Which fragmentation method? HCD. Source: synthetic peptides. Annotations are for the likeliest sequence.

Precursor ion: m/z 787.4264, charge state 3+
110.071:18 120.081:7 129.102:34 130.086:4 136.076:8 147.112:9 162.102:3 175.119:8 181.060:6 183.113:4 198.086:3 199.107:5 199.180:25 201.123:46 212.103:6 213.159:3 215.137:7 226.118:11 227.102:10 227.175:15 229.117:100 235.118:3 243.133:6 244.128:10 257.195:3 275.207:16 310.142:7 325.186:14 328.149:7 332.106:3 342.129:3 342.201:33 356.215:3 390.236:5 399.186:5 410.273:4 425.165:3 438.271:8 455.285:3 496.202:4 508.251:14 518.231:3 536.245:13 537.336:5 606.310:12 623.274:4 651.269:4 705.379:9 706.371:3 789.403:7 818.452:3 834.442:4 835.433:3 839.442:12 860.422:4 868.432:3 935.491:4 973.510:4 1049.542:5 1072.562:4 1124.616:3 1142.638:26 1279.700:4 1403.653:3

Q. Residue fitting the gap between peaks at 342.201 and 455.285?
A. That is a gap of 113.084, so it matches leucine or isoleucine (L/I) (residue mass 113.084).

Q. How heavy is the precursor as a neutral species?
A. M = (m/z − 1.00728) × 3 = 2359.257 Da.

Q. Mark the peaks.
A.
immonium H	110.071
y1-H2O	129.102
y1-NH3	130.086
y1	147.112
int PE-CO	199.107
int II-CO	199.180
a2	201.123
int PN	212.103
int IV	213.159
int EI-CO	215.137
int PE	227.102
int II	227.175
b2	229.117
int HP	235.118
int EI	243.133
int DK	244.128
y2-H2O	257.195
y2	275.207
int PNL	325.186
int PET	328.149
int SED	332.106
int DPE	342.129
b3	342.201
int EII	356.215
y3	390.236
int PETA	399.186
int PNLI	438.271
b4	455.285
int PETAH	536.245
int PNLIV	537.336
y5	606.310
y6	705.379
y7	818.452
y15++	839.442
y10	1142.638
y11	1279.700

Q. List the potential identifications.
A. VEIILDPETAHPNLIVSEDKK, 0.99

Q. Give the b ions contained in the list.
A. b2, b3 and b4.

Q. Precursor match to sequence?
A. Taking 787.4284 as the calculated m/z, the error equals -2.6 ppm.

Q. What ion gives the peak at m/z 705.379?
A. The peak at m/z 705.379 is y6: the last 6 residues (VSEDKK), charge 1+.

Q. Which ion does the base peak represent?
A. The ion at m/z 229.117 is b2, corresponding to the first 2 residues (VE), charge 1+.